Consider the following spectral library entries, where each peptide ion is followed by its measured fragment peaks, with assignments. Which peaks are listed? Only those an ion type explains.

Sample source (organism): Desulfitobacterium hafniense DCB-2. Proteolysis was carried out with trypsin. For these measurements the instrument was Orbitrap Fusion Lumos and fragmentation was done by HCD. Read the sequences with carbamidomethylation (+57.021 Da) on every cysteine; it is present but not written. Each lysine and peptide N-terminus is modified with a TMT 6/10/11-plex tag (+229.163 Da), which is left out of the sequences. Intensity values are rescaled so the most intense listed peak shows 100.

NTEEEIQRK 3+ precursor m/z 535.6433
102.056,13 immonium E
230.172,100 whole tag
344.216,16 b1
376.278,39 y1
387.266,16 y4++
445.264,16 b2
451.787,11 y5++
515.354,25 y2-NH3
516.310,14 y6++
574.308,27 b3
643.412,22 y3-NH3
675.354,10 a4
703.349,36 b4
756.501,10 y4-NH3
832.394,55 b5
945.479,10 b6
Confidence: confident, 99%

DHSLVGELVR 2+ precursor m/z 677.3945
110.072,34 immonium H
158.094,8 y1-NH3
175.120,54 y1
213.162,6 LV internal
225.099,10 HS internal
230.172,55 whole tag
257.162,6 y2-NH3
300.158,9 GEL internal
345.200,45 b1
370.247,6 y3-NH3
387.275,18 y3
391.227,14 b5++
419.738,13 b6++
454.265,16 a2
482.260,27 b2
484.260,26 b7++
541.297,7 a3
551.283,15 b3-H2O
569.293,31 b3
573.340,12 y5
654.385,12 a4
664.365,6 b4-H2O
668.386,12 precursor-H2O++
672.410,10 y6
682.378,35 b4
781.446,19 b5
785.494,15 y7
838.467,15 b6
872.527,38 y8
939.514,8 a7
967.512,37 b7
991.572,6 y9-H2O
992.562,8 y9-NH3
1009.586,100 y9
1080.597,12 b8
Confidence: confident, 99%

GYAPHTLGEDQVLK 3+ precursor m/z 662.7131
110.072,19 immonium H
136.077,3 immonium Y
187.146,7 TL-CO internal
207.126,5 PH-CO internal
215.141,3 TL internal
230.172,31 whole tag
235.121,11 PH internal
244.095,4 DQ internal
287.194,5 b1
376.279,37 y1
378.209,32 b5++
419.728,30 b6-H2O++
422.264,7 a2
428.733,29 b6++
450.259,23 b2
476.271,4 b7-H2O++
485.276,4 b7++
489.365,45 y2
493.302,11 a3
513.787,7 b8++
521.297,100 b3
569.303,3 b9-H2O++
578.309,4 b9++
588.434,17 y3
618.351,24 b4
626.818,3 b10-H2O++
627.319,4 b10-H2O++ isotope
635.824,7 b10++
657.044,3 precursor-NH3+++
699.466,10 y4-NH3
699.853,4 b11++
716.493,14 y4
727.416,7 a5
755.410,11 b5
831.521,11 y5
960.565,4 y6
999.579,3 y7-H2O
1017.586,22 y7
1130.671,9 y8
1231.719,5 y9
Confidence: confident, 99%

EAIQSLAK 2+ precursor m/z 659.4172
230.172,100 whole tag
331.221,29 a1
359.216,57 b1
376.279,45 y1
402.259,22 a2
430.254,72 b2
447.317,30 y2
515.344,17 a3
543.339,45 b3
560.402,16 y3
643.402,9 a4
647.435,36 y4
650.413,5 precursor-H2O++
650.904,7 precursor-NH3++
671.399,36 b4
730.438,6 a5
740.420,8 b5-H2O
758.431,27 b5
775.494,29 y5
843.520,7 a6
853.505,11 b6-H2O
871.516,20 b6
888.579,19 y6
942.554,19 b7
959.617,24 y7
Confidence: confident, 99%

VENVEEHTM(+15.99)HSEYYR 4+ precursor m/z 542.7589
102.056,20 immonium E
110.072,61 immonium H
136.077,16 immonium Y
158.094,4 y1-NH3
175.120,19 y1
189.088,4 SE-CO internal
217.084,4 SE internal
221.105,12 HT-H2O internal
225.100,4 HS internal
230.172,16 whole tag
239.116,9 HT internal
249.100,9 EH-H2O internal
267.111,13 EH internal
301.246,9 a1
321.159,10 y2-NH3
329.242,26 b1
338.185,9 y2
378.144,7 EEH-H2O internal
396.155,5 EEH internal
418.692,4 y6-H2O++
427.696,5 y6++
430.291,6 a2
458.286,52 b2
501.250,27 y3
533.778,4 b7++
555.301,4 b3-NH3
572.330,100 b3
575.296,6 b8-H2O++
584.301,5 b8++
630.293,19 y4
643.405,11 a4
671.399,23 b4
717.325,37 y5
800.442,14 b5
836.375,4 y6-H2O
854.386,20 y6
929.485,12 b6
937.423,20 y7-CH4SO
1038.472,16 y8-CH4SO
Confidence: confident, 99%